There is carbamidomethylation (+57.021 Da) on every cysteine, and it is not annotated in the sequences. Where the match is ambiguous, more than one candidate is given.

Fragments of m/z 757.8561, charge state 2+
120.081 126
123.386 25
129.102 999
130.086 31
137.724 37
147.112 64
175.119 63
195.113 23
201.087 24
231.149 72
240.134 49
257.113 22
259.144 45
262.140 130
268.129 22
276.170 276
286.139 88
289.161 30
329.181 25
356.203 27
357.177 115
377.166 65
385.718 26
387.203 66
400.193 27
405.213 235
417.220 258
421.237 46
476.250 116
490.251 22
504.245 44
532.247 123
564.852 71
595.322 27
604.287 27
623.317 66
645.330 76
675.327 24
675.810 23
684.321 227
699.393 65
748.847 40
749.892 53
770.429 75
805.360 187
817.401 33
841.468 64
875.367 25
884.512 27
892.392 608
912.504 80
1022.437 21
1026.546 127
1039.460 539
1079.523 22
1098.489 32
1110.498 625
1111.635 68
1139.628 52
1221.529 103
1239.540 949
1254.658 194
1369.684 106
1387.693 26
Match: FKEAFSCIDQNR (prob. 0.99)
Modifications: only the fixed ones
Elemental formula: C65H99N19O21S
Calculated monoisotopic mass: 1513.6984 Da
Share of listed intensity explained: 64%
Bonds covered: 11 of 11
Neutral mass: 1513.698 Da
Fragment annotation: 120.081 (imm. F), 175.119 (y(1)), 201.087 (int. EA), 259.144 (b(2)-NH3), 276.170 (b(2)), 289.161 (y(2)), 329.181 (int. KEA), 357.177 (int. IDQ), 387.203 (b(3)-H2O), 400.193 (y(3)-NH3), 405.213 (b(3)), 417.220 (y(3)), 476.250 (b(4)), 532.247 (y(4)), 595.322 (a(5)), 623.317 (b(5)), 645.330 (y(5)), 675.810 (y(11)-NH3++), 684.321 (y(11)++), 748.847 (parent-H2O++), 805.360 (y(6)), 875.367 (y(7)-NH3), 892.392 (y(7)), 1022.437 (y(8)-NH3), 1039.460 (y(8)), 1098.489 (b(9)), 1110.498 (y(9)), 1221.529 (y(10)-H2O), 1239.540 (y(10))

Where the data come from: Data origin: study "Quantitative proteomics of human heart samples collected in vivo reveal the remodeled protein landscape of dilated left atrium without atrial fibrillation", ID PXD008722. Species of origin: Homo sapiens. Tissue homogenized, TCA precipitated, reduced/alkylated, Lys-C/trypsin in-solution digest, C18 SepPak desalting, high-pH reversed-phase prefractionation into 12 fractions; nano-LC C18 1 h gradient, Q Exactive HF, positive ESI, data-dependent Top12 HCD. Protein cleavage by trypsin. Fragmentation mode: HCD.